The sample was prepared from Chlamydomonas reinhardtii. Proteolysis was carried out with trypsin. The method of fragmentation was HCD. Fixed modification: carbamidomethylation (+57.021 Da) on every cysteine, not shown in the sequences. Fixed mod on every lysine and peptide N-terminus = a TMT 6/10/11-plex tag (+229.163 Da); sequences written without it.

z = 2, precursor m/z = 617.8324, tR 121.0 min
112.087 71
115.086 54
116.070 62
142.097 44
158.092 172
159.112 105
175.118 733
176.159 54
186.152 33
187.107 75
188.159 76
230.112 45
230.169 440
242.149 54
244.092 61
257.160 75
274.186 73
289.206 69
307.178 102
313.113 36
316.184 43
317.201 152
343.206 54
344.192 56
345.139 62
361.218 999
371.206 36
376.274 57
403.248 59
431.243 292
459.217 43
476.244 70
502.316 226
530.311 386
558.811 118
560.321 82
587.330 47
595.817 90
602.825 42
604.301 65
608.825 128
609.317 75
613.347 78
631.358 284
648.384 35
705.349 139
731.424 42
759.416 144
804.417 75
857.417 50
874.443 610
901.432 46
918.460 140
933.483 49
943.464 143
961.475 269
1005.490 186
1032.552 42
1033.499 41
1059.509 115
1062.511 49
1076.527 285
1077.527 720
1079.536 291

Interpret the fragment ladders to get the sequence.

The precursor is at m/z 617.8324, its charge is 2+, and its neutral mass is 1233.650 Da.

The y series is read from the C-terminus and starts from water plus a proton (19.018):
y1 175.118: +156.100 = R
y2 274.186: +99.068 = V
y3 361.218: +87.032 = S
y4 476.244: +115.026 = D
y5 604.301: +128.057 = Q
y6 705.349: +101.048 = T
y7 804.417: +99.068 = V
y8 918.460: +114.043 = N
Spacing between the final y ion and MH+: 316.20 = S with the terminal +229.16

Beginning at a proton (1.007), read the b ions from the N-terminus:
b1 317.201: +316.194 = S with the terminal +229.16
b2 431.243: +114.042 = N
b3 530.311: +99.068 = V
b4 631.358: +101.047 = T
b5 759.416: +128.058 = Q
b6 874.443: +115.027 = D
b7 961.475: +87.032 = S
End of the b ladder to MH+ - H2O: 255.17 = a gap that could be R + V

The sequence assigned to this spectrum is SNVTQDSVR, and its computed mass is 1233.652 Da.

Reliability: 0.99
Explained peaks:
175.118,y1
274.186,y2
361.218,y3
476.244,y4
604.301,y5
705.349,y6
804.417,y7
918.460,y8
317.201,b1
431.243,b2
530.311,b3
631.358,b4
759.416,b5
874.443,b6
961.475,b7
158.092,y1-NH3
257.160,y2-NH3
343.206,y3-H2O
344.192,y3-NH3
459.217,y4-NH3
230.112,y4-NH3++
901.432,y8-NH3
613.347,b4-H2O
857.417,b6-NH3
943.464,b7-H2O
289.206,a1
403.248,a2
502.316,a3
731.424,a5
933.483,a7
608.825,precursor-H2O++
609.317,precursor-NH3++
159.112,int. SV-CO
187.107,int. SV
244.092,int. QD
345.139,int. TQD
112.087,imm(R-NH3)
230.169,cleaved tag